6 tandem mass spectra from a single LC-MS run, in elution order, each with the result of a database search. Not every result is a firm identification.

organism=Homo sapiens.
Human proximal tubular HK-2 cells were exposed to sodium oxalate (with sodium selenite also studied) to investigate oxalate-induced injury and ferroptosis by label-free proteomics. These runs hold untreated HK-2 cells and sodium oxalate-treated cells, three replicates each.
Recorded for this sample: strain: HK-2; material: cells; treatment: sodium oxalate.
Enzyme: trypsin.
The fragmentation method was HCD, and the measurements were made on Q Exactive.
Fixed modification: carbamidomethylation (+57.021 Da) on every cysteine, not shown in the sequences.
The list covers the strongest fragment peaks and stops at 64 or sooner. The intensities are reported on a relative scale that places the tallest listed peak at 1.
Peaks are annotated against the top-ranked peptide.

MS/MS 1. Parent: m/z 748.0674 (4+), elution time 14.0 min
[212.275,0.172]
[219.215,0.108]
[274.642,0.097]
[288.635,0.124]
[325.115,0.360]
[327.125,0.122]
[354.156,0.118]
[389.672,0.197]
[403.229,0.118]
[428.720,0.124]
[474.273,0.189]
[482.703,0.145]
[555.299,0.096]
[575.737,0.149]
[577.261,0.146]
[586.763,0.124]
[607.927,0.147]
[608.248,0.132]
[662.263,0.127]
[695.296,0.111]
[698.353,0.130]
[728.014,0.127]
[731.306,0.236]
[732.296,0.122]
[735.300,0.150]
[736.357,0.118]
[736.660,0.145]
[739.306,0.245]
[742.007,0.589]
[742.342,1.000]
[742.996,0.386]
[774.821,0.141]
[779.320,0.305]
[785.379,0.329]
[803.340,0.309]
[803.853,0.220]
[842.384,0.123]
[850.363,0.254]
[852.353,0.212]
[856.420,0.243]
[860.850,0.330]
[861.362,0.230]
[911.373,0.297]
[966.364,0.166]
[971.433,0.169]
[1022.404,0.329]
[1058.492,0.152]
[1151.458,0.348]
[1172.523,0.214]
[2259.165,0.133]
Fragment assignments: [(288.635, "b6-H2O++"), (354.156, "b7-H2O++"), (389.672, "b8-H2O++"), (403.229, "y4+"), (428.720, "y9++"), (474.273, "y5+"), (482.703, "b10-H2O++"), (575.737, "b12-H2O++"), (586.763, "y12++"), (607.927, "y18+++"), (698.353, "y7+"), (731.306, "y14++"), (774.821, "y15++"), (779.320, "b8-NH3+"), (785.379, "y8+"), (803.340, "y16++"), (850.363, "b9-NH3+"), (856.420, "y9+"), (860.850, "y17++"), (911.373, "y18++"), (966.364, "b19++"), (1022.404, "b11-NH3+"), (1058.492, "y11+"), (1151.458, "b12-NH3+"), (1172.523, "y12+")]
Hits:
- QAGEAHMAADGETN(+0.98)GSCENSDASSHANAAK - fairly high, 90%

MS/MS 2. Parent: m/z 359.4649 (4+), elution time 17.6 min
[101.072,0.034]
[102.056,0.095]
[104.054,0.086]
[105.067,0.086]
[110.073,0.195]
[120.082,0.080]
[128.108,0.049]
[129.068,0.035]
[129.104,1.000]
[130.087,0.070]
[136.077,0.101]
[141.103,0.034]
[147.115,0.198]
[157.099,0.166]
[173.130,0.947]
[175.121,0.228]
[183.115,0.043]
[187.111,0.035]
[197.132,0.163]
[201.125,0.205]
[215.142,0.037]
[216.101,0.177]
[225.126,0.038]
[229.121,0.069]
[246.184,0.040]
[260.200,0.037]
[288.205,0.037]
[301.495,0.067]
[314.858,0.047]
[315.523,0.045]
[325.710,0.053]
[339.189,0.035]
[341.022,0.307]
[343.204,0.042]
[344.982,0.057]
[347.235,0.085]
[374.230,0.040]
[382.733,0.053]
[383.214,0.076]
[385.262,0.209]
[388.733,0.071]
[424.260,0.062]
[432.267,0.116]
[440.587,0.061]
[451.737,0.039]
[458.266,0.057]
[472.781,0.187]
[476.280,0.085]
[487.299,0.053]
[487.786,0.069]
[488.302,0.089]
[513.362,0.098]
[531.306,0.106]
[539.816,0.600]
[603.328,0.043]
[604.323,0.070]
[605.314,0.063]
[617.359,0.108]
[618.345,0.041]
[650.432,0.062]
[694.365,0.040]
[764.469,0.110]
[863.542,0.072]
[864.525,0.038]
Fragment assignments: [(101.072, "imm(Q)"), (110.073, "imm(H)"), (129.104, "a2+"), (157.099, "b2+"), (175.121, "y1+"), (288.205, "y2+"), (325.710, "y5++"), (382.733, "y6++"), (383.214, "b11+++"), (385.262, "y3+"), (432.267, "y7++"), (487.786, "y8-NH3++"), (513.362, "y4+"), (531.306, "y9-NH3++"), (539.816, "y9++"), (764.469, "y6+"), (863.542, "y7+")]
Hits:
- GVSISQVNHKPLR - high, 99%

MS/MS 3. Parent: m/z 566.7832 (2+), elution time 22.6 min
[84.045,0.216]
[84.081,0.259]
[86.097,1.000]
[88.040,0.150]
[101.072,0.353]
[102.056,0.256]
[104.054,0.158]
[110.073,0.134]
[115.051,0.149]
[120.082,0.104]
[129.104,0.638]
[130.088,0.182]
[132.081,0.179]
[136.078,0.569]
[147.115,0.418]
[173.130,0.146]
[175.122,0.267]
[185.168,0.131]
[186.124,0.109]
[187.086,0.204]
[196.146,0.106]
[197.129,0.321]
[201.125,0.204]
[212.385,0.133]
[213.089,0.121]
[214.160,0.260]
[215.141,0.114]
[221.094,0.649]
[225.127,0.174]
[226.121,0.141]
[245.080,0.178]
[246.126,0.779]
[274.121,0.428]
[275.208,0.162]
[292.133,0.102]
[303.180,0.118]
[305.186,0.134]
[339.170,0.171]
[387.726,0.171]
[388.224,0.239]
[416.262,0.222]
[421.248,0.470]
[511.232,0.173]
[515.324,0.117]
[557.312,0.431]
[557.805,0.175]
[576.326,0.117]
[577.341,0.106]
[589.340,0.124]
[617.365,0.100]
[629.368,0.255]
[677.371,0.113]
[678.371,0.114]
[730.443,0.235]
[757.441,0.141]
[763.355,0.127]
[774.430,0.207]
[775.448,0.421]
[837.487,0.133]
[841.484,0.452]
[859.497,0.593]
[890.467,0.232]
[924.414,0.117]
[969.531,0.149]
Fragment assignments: [(84.045, "imm(E-H2O)"), (86.097, "imm(L/I)"), (88.040, "imm(D)"), (101.072, "imm(Q)"), (102.056, "a1+"), (104.054, "imm(M)"), (175.122, "y1+"), (245.080, "b2+"), (303.180, "y2+"), (416.262, "y3+"), (515.324, "y4+"), (629.368, "y5+"), (757.441, "y6+")]
Hits:
- EDMQNVLQR - fairly high, 90%

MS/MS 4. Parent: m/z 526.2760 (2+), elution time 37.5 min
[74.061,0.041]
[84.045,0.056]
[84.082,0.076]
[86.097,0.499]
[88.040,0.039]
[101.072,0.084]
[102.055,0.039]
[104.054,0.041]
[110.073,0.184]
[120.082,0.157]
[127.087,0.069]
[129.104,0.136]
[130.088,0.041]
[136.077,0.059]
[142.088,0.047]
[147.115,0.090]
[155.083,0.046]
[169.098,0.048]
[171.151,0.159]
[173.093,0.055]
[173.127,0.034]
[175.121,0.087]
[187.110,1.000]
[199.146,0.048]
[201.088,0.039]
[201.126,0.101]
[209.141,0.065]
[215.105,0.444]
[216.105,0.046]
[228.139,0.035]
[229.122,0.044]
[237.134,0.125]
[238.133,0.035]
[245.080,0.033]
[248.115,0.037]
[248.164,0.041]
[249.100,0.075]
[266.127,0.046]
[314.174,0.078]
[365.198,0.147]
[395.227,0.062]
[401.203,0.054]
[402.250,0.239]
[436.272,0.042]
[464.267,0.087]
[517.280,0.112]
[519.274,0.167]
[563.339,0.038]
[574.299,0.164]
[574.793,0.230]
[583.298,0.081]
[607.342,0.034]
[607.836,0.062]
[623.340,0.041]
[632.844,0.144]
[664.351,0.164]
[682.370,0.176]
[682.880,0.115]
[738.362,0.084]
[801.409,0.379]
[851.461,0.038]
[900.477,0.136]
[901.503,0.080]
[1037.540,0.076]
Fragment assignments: [(74.061, "imm(T)"), (84.045, "imm(E-H2O)"), (84.082, "imm(K-NH3)"), (86.097, "imm(L/I)"), (88.040, "imm(D)"), (102.055, "a1+"), (120.082, "imm(F)"), (129.104, "y1-H2O+"), (130.088, "y1-NH3+"), (147.115, "y1+"), (173.093, "a2+"), (201.088, "b2+"), (248.164, "y2+"), (314.174, "b3+"), (395.227, "y3+"), (623.340, "y5+"), (738.362, "y6+"), (851.461, "y7+")]
Hits:
- EALDEVFTK - medium, 75%
- something unlisted - very low, 25%

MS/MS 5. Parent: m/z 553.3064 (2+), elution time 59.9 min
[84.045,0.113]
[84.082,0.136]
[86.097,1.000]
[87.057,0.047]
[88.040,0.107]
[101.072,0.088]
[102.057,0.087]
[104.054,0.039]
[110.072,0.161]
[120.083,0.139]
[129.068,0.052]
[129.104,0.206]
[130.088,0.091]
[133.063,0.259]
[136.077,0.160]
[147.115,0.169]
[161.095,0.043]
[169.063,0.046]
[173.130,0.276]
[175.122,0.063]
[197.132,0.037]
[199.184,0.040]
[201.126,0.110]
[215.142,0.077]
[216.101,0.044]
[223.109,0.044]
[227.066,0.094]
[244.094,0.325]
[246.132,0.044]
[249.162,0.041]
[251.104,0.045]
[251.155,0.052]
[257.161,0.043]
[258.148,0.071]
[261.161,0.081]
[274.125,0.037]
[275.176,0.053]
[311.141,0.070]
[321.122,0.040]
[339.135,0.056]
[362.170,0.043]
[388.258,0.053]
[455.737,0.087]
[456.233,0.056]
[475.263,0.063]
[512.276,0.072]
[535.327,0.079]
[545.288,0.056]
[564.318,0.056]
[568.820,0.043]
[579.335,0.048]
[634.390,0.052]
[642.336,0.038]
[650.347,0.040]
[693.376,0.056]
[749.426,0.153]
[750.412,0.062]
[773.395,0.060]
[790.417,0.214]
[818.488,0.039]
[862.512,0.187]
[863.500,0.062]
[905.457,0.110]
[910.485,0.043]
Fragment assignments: [(84.045, "imm(Q-NH3)"), (84.082, "imm(K-NH3)"), (86.097, "imm(L/I)"), (88.040, "a1+"), (101.072, "imm(Q)"), (120.083, "imm(F)"), (129.104, "y1-H2O+"), (130.088, "y1-NH3+"), (147.115, "y1+"), (216.101, "a2+"), (227.066, "b2-NH3+"), (244.094, "b2+"), (257.161, "y2-H2O+"), (258.148, "y2-NH3+"), (261.161, "internal-FL"), (275.176, "y2+"), (388.258, "y3+"), (475.263, "internal-LDVF"), (535.327, "y4+"), (634.390, "y5+"), (749.426, "y6+"), (862.512, "y7+")]
Hits:
- DQLDVFLQK - high, 99%

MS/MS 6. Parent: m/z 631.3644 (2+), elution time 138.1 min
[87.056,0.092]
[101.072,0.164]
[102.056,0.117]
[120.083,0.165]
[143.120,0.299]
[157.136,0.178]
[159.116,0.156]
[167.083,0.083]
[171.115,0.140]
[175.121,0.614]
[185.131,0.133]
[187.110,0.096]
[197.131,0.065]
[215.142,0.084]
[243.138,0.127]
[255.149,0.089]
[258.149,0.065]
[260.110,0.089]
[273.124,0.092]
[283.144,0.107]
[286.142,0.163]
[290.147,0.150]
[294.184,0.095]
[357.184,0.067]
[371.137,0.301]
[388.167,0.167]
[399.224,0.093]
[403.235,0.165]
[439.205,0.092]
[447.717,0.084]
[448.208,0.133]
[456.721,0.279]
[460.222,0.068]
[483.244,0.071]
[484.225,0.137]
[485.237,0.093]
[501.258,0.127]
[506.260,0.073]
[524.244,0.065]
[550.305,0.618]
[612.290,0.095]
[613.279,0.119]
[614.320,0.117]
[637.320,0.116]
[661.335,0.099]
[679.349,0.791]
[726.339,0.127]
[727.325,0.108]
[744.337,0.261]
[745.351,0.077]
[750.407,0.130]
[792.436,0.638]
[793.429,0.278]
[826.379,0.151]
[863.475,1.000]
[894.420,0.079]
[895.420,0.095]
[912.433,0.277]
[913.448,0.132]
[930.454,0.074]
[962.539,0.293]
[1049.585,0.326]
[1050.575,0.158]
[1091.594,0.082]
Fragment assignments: [(120.083, "imm(F)"), (143.120, "a2+"), (171.115, "b2+"), (258.149, "a3+"), (286.142, "b3+"), (294.184, "y2+"), (399.224, "b4+"), (524.244, "y4+"), (637.320, "y5+"), (750.407, "y6+"), (863.475, "y7+"), (1091.594, "y9+")]
Hits:
- GIDLLLLDDFK - high, 99%